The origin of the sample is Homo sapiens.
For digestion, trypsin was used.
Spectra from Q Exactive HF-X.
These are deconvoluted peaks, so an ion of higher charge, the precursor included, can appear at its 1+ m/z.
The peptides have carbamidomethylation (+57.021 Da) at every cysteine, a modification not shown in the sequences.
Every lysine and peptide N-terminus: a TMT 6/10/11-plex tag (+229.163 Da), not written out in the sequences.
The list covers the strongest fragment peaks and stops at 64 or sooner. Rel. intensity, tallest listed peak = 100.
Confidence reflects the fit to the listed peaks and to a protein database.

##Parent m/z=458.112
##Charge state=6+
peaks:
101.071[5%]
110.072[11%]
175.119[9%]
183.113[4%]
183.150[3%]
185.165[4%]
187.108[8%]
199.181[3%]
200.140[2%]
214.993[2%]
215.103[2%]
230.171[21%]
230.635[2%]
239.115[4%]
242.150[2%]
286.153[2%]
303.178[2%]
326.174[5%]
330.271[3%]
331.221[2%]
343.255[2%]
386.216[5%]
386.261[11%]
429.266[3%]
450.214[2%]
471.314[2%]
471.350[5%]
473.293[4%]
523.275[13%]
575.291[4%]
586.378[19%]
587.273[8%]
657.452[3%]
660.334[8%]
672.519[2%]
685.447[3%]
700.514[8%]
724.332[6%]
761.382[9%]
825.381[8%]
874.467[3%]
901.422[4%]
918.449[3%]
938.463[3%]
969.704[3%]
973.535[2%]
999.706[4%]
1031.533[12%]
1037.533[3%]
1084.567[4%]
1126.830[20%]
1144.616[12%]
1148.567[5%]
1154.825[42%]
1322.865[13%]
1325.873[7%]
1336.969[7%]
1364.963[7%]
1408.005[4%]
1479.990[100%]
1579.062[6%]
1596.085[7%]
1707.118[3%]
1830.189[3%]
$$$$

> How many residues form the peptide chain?
The peptide has 17 residues.

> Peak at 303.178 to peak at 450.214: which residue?
The spacing of 147.036 matches methionine (M) with oxidation, whose residue mass is 147.035.

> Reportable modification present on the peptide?
Yes, report oxidation on M15.

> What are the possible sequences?
* LKPKPIDVQVITHHM[Oxidation]QR 99%

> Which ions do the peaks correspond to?
y1 = 175.119; y2 = 303.178; y3 = 450.214; y4 = 587.273; y5 = 724.332; y6 = 825.381; y7 = 938.463; y8 = 1037.533; b1 = 343.255; b2 = 700.514; b4 = 1154.825; b6 = 1364.963; b7 = 1479.990; b8 = 1579.062; b9 = 1707.118; y2-NH3 = 286.153; y3-CH4SO = 386.216; y4-CH4SO = 523.275; y5-CH4SO = 660.334; y6-CH4SO = 761.382; y7-CH4SO = 874.467; y8-CH4SO = 973.535; y9-NH3 = 1148.567; a2 = 672.519; a4 = 1126.830; a6 = 1336.969; DV-CO internal = 187.108; DV internal = 215.103; TH internal = 239.115; PID internal = 326.174; immonium Q = 101.071; immonium H = 110.072; whole tag = 230.171